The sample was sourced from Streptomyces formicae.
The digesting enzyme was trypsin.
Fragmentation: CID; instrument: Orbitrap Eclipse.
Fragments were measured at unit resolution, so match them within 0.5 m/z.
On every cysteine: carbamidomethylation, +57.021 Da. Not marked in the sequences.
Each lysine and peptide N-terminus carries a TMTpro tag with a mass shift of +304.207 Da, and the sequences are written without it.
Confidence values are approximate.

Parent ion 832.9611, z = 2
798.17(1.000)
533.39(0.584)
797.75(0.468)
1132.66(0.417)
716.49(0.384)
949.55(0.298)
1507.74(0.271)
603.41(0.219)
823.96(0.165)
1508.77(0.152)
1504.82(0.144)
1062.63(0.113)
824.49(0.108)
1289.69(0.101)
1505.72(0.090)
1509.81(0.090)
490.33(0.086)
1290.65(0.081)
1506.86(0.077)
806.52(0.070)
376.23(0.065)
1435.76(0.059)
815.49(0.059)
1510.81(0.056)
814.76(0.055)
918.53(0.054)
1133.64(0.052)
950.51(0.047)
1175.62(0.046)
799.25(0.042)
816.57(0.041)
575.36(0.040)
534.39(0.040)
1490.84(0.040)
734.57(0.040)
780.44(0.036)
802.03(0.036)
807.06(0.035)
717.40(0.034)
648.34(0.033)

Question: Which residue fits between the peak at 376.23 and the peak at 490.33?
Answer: A gap of 114.10 fits asparagine (N), residue mass 114.04.

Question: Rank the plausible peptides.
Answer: ANLLDSVDSASLR, probability 99%

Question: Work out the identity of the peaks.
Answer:
- b1, 376.23
- b2, 490.33
- y5, 533.39
- y5 isotope, 534.39
- a3, 575.36
- b3, 603.41
- y6, 648.34
- b4, 716.49
- b4 isotope, 717.40
- precursor-H2O 2+, 823.96
- b6, 918.53
- y9, 949.55
- y9 isotope, 950.51
- y10, 1062.63
- b8, 1132.66
- b8 isotope, 1133.64
- y11, 1175.62
- y12, 1289.69
- b12, 1490.84

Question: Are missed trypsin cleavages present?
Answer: The peptide contains none.